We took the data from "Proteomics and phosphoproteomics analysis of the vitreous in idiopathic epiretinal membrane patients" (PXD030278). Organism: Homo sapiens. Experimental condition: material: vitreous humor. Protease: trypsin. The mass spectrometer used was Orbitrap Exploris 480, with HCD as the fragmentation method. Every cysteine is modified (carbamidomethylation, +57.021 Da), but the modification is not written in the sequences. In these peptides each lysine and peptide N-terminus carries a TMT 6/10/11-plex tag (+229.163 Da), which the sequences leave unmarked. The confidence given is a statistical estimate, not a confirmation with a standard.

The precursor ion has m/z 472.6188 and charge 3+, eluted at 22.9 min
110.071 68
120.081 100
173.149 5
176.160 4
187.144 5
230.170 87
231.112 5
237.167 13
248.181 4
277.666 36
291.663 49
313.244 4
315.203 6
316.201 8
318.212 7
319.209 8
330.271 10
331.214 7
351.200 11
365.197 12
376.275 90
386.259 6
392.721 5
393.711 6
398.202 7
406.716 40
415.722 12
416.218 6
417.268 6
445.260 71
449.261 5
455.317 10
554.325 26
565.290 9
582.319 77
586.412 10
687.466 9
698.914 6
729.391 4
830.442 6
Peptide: TNHFTIPK
Estimated probability: 99%
Elemental formula: C60[13C]8H108N14[15N]2O16; Bonds covered: 7 of 7; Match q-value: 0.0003; Taxon: Homo sapiens; Order taken from the database: none
Peaks accounted for:
110.071  immonium H
120.081  immonium F
230.170  intact tag
237.167  y2++
291.663  b3++
331.214  b1
365.197  b4++
376.275  y1
406.716  b5-H2O++
415.722  b5++
417.268  a2
445.260  b2
455.317  y2-H2O
554.325  a3
565.290  b3-NH3
582.319  b3
586.412  y3
687.466  y4
729.391  b4
830.442  b5